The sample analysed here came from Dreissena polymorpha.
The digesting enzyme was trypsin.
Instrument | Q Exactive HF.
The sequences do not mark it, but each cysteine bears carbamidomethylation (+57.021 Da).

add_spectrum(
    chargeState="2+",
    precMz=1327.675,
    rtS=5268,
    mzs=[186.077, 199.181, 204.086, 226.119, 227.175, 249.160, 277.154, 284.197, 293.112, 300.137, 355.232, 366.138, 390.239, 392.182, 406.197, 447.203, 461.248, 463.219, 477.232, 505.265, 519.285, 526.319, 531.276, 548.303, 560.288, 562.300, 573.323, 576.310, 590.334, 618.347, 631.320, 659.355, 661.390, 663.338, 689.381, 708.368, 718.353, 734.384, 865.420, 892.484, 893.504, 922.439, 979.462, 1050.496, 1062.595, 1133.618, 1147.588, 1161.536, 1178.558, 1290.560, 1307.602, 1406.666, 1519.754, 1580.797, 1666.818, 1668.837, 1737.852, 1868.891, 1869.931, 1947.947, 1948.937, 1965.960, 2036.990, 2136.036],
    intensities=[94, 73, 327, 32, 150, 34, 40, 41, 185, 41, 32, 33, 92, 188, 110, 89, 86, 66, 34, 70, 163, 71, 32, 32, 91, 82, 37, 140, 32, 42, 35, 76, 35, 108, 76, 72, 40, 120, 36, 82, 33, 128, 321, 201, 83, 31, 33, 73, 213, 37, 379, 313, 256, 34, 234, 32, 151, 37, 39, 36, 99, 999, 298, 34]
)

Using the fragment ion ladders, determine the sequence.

The precursor is at m/z 1327.675, its charge is 2+, and its neutral mass is 2653.335 Da.

The y series goes from the C-terminus, and its starting value is water plus a proton (19.018):
y(n) 461.248: +442.230 = a gap (residues unknown)
y(n) 562.300: +101.052 = T
y(n) 663.338: +101.038 = T
y(n) 734.384: +71.046 = A
y(n) 865.420: +131.036 = M
y(n) 922.439: +57.019 = G
y(n) 979.462: +57.023 = G
y(n) 1050.496: +71.034 = A
y(n) 1178.558: +128.062 = Q
y(n) 1307.602: +129.044 = E
y(n) 1406.666: +99.064 = V
y(n) 1519.754: +113.088 = L/I
y(n) 1666.818: +147.064 = F
y(n) 1737.852: +71.034 = A
y(n) 1868.891: +131.039 = M
y(n) 1965.960: +97.069 = P
y(n) 2036.990: +71.030 = A
Last y ion to MH+: 617.35 = a gap (residues unknown)

From a start of one proton (1.007), the b ions read from the N-terminal end:
b2 227.175: +226.168 = maybe L/I + L/I
b3 390.239: +163.064 = Y
b4 519.285: +129.046 = E
b5 618.347: +99.062 = V
b6 689.381: +71.034 = A

That gives [gap 226.168]YEVAPMAFLVEQAGGMATT[gap 442.230]; these steps do not settle the rest. L stands for leucine or isoleucine, which have the same mass.

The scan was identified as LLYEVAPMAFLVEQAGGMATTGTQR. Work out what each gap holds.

226.168 Da is LL, whose residues add up to 226.168.
442.230 Da is GTQR, whose residues add up to 442.229.
The whole peptide comes to 2653.324 Da, against 2653.335 measured.

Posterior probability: 99%
Ions assigned: y4 at 461.25, y5 +T at 562.30, y6 +T at 663.34, y7 +A at 734.38, y8 +M at 865.42, y9 +G at 922.44, y10 +G at 979.46, y11 +A at 1050.50, y12 +Q at 1178.56, y13 +E at 1307.60, y14 +V at 1406.67, y15 +L at 1519.75, y16 +F at 1666.82, y17 +A at 1737.85, y18 +M at 1868.89, y19 +P at 1965.96, y20 +A at 2036.99, y21 +V at 2136.04, b2 +LL at 227.18, b3 +Y at 390.24, b4 +E at 519.29, b5 +V at 618.35, b6 +A at 689.38, y12-NH3 at 1161.54, y13-NH3 at 1290.56, y19-H2O at 1947.95, y19-NH3 at 1948.94, a2 at 199.18, a6 at 661.39, int(LY-CO) at 249.16, int(LY) at 277.15, int(YE) at 293.11, int(APM) at 300.14, int(YEV) at 392.18, int(LYE) at 406.20, int(PMAF) at 447.20, int(YEVA) at 463.22, int(LYEV) at 505.27, int(PMAFL) at 560.29, int(PMAFLV) at 659.36